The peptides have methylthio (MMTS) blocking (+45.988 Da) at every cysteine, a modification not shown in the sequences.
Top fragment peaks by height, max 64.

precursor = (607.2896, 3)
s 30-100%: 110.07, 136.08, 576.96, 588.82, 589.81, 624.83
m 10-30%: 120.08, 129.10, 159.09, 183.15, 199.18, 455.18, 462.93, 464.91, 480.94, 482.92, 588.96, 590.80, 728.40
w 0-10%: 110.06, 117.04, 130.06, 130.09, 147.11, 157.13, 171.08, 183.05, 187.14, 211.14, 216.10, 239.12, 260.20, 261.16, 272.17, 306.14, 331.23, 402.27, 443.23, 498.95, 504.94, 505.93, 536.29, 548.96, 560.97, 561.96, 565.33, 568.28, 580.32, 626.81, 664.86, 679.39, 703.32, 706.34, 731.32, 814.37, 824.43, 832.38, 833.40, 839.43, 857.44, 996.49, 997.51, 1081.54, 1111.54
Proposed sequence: MWHIYTMEYYAAIK
Confidence in the match: very strong
Modified residues: none | Error: -0.2 ppm | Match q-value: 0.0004 | From protein: LINE-1 retrotransposable element ORF2 protein (O00370) | Protein positions: 1223-1236 | Protein's organism: Homo sapiens | Order not shown by the fragments: M1-H3
Marked peaks:
m/z 110.07: H immonium
m/z 129.10: y1-H2O
m/z 130.09: y1-NH3
m/z 136.08: Y immonium
m/z 147.11: y1
m/z 159.09: W immonium
m/z 260.20: y2
m/z 306.14: YAA internal
m/z 331.23: y3
m/z 402.27: y4
m/z 455.18: b3
m/z 565.33: y5
m/z 568.28: b4
m/z 626.81: y10 2+
m/z 728.40: y6
m/z 731.32: b5
m/z 814.37: b6-H2O
m/z 832.38: b6
m/z 839.43: y7-H2O
m/z 857.44: y7

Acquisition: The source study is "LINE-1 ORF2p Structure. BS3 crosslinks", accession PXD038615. Taxonomy: Homo sapiens. Experimental condition: material: purified full-length ORF2p protein; treatment: BS3 cross-linker. Protease for the digest: trypsin. MS/MS on Orbitrap Exploris 480, fragmentation by HCD.